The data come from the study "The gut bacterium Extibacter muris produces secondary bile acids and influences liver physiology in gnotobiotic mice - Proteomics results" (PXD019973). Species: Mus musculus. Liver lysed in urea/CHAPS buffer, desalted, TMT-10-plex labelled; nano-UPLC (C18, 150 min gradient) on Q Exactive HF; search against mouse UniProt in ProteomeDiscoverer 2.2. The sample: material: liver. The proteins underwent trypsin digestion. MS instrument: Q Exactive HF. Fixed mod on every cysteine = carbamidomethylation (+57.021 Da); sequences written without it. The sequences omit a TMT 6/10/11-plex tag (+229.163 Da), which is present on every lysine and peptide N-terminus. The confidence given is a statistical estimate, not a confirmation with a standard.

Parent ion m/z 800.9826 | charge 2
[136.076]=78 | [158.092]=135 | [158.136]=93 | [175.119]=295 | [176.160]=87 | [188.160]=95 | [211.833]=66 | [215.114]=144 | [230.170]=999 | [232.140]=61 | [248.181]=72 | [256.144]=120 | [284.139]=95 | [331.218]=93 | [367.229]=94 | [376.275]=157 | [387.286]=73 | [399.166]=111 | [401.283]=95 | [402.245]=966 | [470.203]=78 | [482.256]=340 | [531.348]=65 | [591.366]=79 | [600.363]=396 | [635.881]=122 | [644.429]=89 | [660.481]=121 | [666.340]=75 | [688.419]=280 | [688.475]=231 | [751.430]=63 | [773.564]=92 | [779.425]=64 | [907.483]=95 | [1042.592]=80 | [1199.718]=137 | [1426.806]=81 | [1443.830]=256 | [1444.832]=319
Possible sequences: {"TKLPWDAVGR": 0.99}
Molecular formula: C68[13C]8H123N17[15N]2O18
Error: +0.2 ppm
Matched intensity: 60%
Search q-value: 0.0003
Source protein: Hydroxymethylglutaryl-CoA synthase, mitochondrial (Hmgcs2, P54869)
Residues: 117-126
Peak assignments:
- cleaved tag, 230.170
- y4+, 402.245
- b6++, 600.363
- y1+, 175.119
- b2+, 688.475
- y2-NH3+, 215.114
- b6+, 1199.718
- y1-NH3+, 158.092
- b7++, 635.881
- a2+, 660.481
- PW-CO internal, 256.144
- PWD internal, 399.166
- PW internal, 284.139
- b1+, 331.218
- a3+, 773.564
- PWDA internal, 470.203
- y2+, 232.140
Probable second peptide in the scan: HDPSLQPWSASYDPGSAK, charge 3, m/z 801.08; its peaks: y1+ 376.275, b2+ 482.256, y4+ 591.366, b4+ 666.340, y5+ 688.419, b5+ 779.425, b6+ 907.483